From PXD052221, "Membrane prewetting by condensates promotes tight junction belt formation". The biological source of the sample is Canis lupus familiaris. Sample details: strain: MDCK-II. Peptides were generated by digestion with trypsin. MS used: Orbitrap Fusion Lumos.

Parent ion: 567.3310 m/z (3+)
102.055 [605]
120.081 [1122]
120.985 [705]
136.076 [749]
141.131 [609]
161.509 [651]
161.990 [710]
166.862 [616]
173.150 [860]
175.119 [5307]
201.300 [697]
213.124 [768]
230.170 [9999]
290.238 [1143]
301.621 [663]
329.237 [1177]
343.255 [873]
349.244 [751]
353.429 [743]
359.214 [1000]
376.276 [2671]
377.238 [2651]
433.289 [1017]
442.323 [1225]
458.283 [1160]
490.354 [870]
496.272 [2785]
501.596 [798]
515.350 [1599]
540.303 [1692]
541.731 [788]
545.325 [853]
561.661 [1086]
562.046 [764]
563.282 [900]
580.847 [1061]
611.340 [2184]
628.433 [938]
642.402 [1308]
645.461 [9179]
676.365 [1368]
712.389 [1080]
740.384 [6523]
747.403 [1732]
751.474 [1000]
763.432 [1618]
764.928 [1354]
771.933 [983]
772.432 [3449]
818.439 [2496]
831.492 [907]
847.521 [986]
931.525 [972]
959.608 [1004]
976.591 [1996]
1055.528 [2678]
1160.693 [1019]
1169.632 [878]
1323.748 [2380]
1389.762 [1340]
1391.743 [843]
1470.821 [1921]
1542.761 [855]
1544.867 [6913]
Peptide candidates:
- (+229.16)-FYAELSDLK(+229.16)R, 0.99
Modified residues: a TMT 6/10/11-plex tag on the N-terminus and a TMT 6/10/11-plex tag on K9 | Error: +0.1 ppm | Matched intensity: 50% | Bond coverage: 7 of 9 | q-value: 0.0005 | From protein: EH domain binding protein 1 (EHBP1, A0A8C0NRA4) | Neutral mass: 1698.971 Da
Peak identities:
175.119 → y1 +R
645.461 → y3 +LK(+229.16)
847.521 → y5 +SD
545.325 → y7(2+) +EL
1160.693 → y8 +A
580.847 → y8(2+)
1323.748 → y9 +Y
377.238 → b1 +(+229.16)-F
540.303 → b2 +Y
611.340 → b3 +A
740.384 → b4 +E
1055.528 → b7 +LSD
763.432 → b9(2+) +LK(+229.16)
515.350 → y2-NH3
628.433 → y3-NH3
349.244 → a1
712.389 → a4
561.661 → parent-NH3(3+)
102.055 → imm. E
120.081 → imm. F
136.076 → imm. Y
230.170 → cleaved tag